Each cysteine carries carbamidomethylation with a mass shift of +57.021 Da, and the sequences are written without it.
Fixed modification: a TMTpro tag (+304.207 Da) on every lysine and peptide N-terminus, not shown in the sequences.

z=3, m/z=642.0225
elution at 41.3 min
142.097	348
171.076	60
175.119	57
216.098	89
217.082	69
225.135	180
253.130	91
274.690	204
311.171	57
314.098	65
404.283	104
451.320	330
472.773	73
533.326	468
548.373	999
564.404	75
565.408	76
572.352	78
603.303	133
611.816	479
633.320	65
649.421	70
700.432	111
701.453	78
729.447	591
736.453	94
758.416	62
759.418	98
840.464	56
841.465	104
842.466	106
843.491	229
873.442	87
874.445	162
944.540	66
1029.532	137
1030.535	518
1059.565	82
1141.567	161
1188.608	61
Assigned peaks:
216.098  int NT
217.082  int TD
274.690  y2(2+)
311.171  int PVN
404.283  b1
451.320  y1
533.326  b2
548.373  y2
649.421  y3
701.453  a4
729.447  b4
736.453  y4
843.491  b5
944.540  b6
1059.565  b7
1188.608  b8
Candidate peptides: {"VEPVNTDESTPK": "99%"}
Precursor error: +0.5 ppm | Matched intensity: 52% | Bond coverage: 10 of 11 | Taxon: Mus musculus | Neutral mass: 1923.046 Da | Residues the ladder does not order: P3-V4

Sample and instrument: Species of origin: Mus musculus. Sample details: extract: streptavidin-enriched biotinylated proteins; fraction: fraction 1. Digestion: trypsin. The spectra were recorded with HCD fragmentation.